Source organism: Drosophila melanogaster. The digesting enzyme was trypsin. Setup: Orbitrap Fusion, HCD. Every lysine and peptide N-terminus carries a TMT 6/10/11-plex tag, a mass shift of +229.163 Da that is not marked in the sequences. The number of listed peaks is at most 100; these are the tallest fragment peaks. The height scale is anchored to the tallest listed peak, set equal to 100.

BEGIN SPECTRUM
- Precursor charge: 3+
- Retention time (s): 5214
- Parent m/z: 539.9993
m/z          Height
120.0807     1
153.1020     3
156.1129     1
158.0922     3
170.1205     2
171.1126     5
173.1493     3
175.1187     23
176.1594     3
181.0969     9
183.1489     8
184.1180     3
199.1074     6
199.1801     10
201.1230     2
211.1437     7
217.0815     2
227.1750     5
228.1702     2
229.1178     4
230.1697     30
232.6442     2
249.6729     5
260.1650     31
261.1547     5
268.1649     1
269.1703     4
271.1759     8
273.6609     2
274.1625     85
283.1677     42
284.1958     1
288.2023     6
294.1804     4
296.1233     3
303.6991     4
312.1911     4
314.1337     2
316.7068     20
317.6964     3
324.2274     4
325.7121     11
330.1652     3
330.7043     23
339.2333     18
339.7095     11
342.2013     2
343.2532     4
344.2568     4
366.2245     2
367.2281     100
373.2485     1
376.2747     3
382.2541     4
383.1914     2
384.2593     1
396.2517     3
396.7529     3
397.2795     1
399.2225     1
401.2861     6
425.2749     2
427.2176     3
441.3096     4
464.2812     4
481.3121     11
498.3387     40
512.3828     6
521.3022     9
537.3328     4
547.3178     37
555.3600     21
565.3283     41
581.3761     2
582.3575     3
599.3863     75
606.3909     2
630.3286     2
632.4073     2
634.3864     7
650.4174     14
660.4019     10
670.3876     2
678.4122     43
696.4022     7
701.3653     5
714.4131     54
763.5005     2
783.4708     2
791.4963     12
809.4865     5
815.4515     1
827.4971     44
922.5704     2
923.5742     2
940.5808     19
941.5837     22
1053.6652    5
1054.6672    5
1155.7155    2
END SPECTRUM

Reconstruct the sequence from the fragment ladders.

A neutral mass of 1616.976 Da follows from the precursor at m/z 539.9993 with charge 3+.

y series, C-terminal end first, starting from the mass of water plus a proton (19.018):
y1 175.1187: +156.1009 = R
y2 288.2023: +113.0836 = L/I
y3 401.2861: +113.0838 = L/I
y4 498.3387: +97.0526 = P
y5 599.3863: +101.0476 = T
y6 714.4131: +115.0268 = D
y7 827.4971: +113.0840 = L/I
y8 940.5808: +113.0837 = L/I
y9 1053.6652: +113.0844 = L/I
Beyond the last y ion, up to the whole peptide (MH+): 564.32 = a gap of unknown composition

From a start of one proton (1.007), the b ions read from the N-terminal end:
b1 367.2281: +366.2208 = H with the terminal +229.16
b2 464.2812: +97.0531 = P
b3 565.3283: +101.0471 = T
b4 678.4122: +113.0839 = L/I
b5 791.4963: +113.0841 = L/I

HPTIILDTPILR matches; calculated mass 1616.982 Da. Note that the steps do not separate L from I.

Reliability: confident
Peak labels: 158.0922: y1-NH3, 171.1126: internal-PT-CO, 175.1187: y1, 181.0969: internal-PT-H2O, 183.1489: internal-PI-CO, 184.1180: b1^2, 199.1074: internal-PT, 199.1801: internal-II-CO, 201.1230: internal-LD-CO, 211.1437: internal-PI, 217.0815: internal-DT, 227.1750: internal-II, 229.1178: internal-LD, 230.1697: tag ion, 232.6442: b2^2, 249.6729: y4^2, 271.1759: y2-NH3, 274.1625: b3-H2O^2, 283.1677: b3^2, 288.2023: y2, 294.1804: internal-PTI-H2O, 296.1233: internal-DTP-H2O, 312.1911: internal-PTI, 314.1337: internal-DTP, 324.2274: internal-PIL, 330.1652: internal-LDT, 330.7043: b4-H2O^2, 339.2333: a1, 339.7095: b4^2, 342.2013: internal-ILD, 367.2281: b1, 384.2593: y3-NH3, 396.2517: b5^2, 401.2861: y3, 425.2749: internal-PTII, 427.2176: internal-LDTP, 441.3096: internal-TIIL, 464.2812: b2, 481.3121: y4-NH3, 498.3387: y4, 537.3328: a3, 547.3178: b3-H2O, 565.3283: b3, 581.3761: y5-H2O, 582.3575: y5-NH3, 599.3863: y5, 650.4174: a4, 660.4019: b4-H2O, 678.4122: b4, 696.4022: y6-H2O, 714.4131: y6, 763.5005: a5, 791.4963: b5, 809.4865: y7-H2O, 827.4971: y7, 922.5704: y8-H2O, 940.5808: y8, 941.5837: y8+i, 1053.6652: y9, 1054.6672: y9+i